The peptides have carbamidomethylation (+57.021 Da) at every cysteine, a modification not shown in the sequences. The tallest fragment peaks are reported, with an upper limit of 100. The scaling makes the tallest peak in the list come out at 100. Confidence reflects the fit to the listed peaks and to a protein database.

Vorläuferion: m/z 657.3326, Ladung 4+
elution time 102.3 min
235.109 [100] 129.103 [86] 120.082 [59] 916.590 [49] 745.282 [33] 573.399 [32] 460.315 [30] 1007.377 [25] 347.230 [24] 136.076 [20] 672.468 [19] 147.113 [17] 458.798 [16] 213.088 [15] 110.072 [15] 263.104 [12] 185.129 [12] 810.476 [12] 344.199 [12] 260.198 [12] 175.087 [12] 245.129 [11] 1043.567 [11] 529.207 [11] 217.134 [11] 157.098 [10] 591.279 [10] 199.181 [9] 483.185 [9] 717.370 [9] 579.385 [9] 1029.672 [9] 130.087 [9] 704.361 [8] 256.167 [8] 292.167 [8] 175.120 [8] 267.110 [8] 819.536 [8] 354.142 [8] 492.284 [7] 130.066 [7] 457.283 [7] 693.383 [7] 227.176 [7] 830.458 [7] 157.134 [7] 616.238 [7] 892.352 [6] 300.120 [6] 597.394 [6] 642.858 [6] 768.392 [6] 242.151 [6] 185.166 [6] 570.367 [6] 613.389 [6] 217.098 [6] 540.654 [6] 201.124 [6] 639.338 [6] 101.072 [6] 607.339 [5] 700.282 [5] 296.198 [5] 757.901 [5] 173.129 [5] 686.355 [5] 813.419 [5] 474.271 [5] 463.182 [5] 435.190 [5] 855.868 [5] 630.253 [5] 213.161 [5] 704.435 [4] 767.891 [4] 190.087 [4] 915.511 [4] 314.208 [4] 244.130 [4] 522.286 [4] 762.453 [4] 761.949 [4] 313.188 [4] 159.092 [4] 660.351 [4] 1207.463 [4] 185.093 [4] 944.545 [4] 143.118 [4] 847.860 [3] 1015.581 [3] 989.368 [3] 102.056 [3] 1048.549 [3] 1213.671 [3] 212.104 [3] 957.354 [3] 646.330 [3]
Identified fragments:
147.113	y1 +K
260.198	y2 +L
347.230	y3 +S
460.315	y4 +L
573.399	y5 +I
672.468	y6 +V
819.536	y7 +F
916.590	y8 +P
458.798	y8++
1029.672	y9 +I
579.385	y10++ +K
704.435	y12++ +SY
761.949	y13++ +D
810.476	y14++ +P
540.654	y14+++
263.104	b2 +DF
616.238	b5 +SEH
745.282	b6 +E
892.352	b7 +F
1007.377	b8 +D
855.868	b14++
129.103	y1-H2O
130.087	y1-NH3
989.368	b8-H2O
235.109	a2
173.129	LS-CO internal
185.093	DP-CO internal
185.166	VI-CO internal
199.181	IL-CO internal
201.124	LS internal
213.088	DP internal
213.161	VI internal
217.134	PF-CO internal
227.176	IL internal
245.129	PF internal
267.110	EH internal
292.167	YK internal
296.198	ILS-H2O internal
300.120	PDS internal
314.208	ILS internal
344.199	PFV internal
354.142	SEH internal
457.283	IPFV internal
463.182	PDSY internal
483.185	SEHE internal
492.284	SYKI internal
529.207	HEFD internal
570.367	PFVIL internal
591.279	PDSYK internal
704.361	PDSYKI internal
102.056	immonium E
110.072	immonium H
120.082	immonium F
136.076	immonium Y
762.453	y13++ iso1
Putative peptide: DFSEHEFDPDSYKIPFVILSLK 0.99
PTMs: none | Elemental formula: C124H180N26O37 | Bonds covered: 17 of 21 | Taxon: Homo sapiens | Measured neutral mass: 2625.301 Da | Stretches of unproven order: D1-F2, S3-H5, S11-Y12

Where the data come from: In terms of species, the sample is from Homo sapiens. Recorded for this sample: material: bladder tissue; method: LC-MS/MS, Q Exactive HF. The peptides come from proteins digested with trypsin. The data were collected using HCD fragmentation.